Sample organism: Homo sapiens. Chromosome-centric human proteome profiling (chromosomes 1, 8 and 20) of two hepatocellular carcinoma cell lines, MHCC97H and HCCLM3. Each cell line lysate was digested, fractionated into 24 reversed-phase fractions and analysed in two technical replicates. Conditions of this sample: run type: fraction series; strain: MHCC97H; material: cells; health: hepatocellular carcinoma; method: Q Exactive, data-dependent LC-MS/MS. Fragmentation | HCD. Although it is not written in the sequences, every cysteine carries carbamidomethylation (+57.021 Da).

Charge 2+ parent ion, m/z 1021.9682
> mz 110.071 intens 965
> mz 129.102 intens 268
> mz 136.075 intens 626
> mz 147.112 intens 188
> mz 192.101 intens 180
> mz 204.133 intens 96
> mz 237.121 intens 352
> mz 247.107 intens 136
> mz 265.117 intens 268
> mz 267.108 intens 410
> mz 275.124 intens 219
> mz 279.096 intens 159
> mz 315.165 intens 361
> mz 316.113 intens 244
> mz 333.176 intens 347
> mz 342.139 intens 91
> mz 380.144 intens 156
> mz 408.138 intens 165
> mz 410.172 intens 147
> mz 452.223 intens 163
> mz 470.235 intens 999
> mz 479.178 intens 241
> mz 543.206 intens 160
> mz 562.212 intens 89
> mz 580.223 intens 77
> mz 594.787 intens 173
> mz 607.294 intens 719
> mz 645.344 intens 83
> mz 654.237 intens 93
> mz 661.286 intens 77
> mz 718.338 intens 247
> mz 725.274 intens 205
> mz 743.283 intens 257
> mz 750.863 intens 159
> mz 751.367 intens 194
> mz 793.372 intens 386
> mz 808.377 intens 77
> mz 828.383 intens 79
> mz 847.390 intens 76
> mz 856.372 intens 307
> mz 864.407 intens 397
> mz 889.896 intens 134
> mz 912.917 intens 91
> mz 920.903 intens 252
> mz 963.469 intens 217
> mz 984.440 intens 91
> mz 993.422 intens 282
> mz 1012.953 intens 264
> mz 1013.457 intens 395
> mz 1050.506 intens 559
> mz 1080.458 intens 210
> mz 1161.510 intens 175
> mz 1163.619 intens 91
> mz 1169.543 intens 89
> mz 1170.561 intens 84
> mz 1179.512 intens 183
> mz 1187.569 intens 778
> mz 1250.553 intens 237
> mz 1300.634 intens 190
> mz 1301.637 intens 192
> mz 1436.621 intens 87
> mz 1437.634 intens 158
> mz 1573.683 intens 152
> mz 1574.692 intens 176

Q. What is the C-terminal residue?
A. K (lysine).

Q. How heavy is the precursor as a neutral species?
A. A neutral mass of 2041.922 Da follows from (m/z − 1.00728) × 2.

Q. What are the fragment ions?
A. 147.112 -> y1 +K; 204.133 -> y2 +G; 333.176 -> y3 +E; 470.235 -> y4 +H; 607.294 -> y5 +H; 793.372 -> y6 +W; 864.407 -> y7 +A; 963.469 -> y8 +V; 1050.506 -> y9 +S; 1187.569 -> y10 +H; 1300.634 -> y11 +I; 750.863 -> y13^2 +EA; 808.377 -> y14^2 +D; 889.896 -> y15^2 +Y; 265.117 -> b2 +YT; 543.206 -> b4 +YD; 743.283 -> b6 +EA; 856.372 -> b7 +I; 993.422 -> b8 +H; 1080.458 -> b9 +S; 1179.512 -> b10 +V; 1250.553 -> b11 +A; 1436.621 -> b12 +W; 1573.683 -> b13 +H; 129.102 -> y1-18; 315.165 -> y3-18; 452.223 -> y4-18; 847.390 -> y7-17; 1169.543 -> y10-18; 1170.561 -> y10-17; 247.107 -> b2-18; 410.172 -> b3-18; 654.237 -> b5-18; 725.274 -> b6-18; 1161.510 -> b10-18; 237.121 -> a2; 1012.953 -> precursor-18^2; 1013.457 -> precursor-17^2; 267.108 -> int(HE); 275.124 -> int(HH); 279.096 -> int(YD); 316.113 -> int(DEA); 380.144 -> int(TYD); 408.138 -> int(YDE); 479.178 -> int(YDEA); 110.071 -> imm H; 136.075 -> imm Y; 751.367 -> y13^2 M+1; 1301.637 -> y11 M+1; 1574.692 -> b13 M+1

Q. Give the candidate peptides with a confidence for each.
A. YTYDEAIHSVAWHHEGK
Confidence: 0.99

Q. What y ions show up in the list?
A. y1, y2, y3, y4, y5, y6, y7, y8, y9, y10, y11, y13, y14 and y15.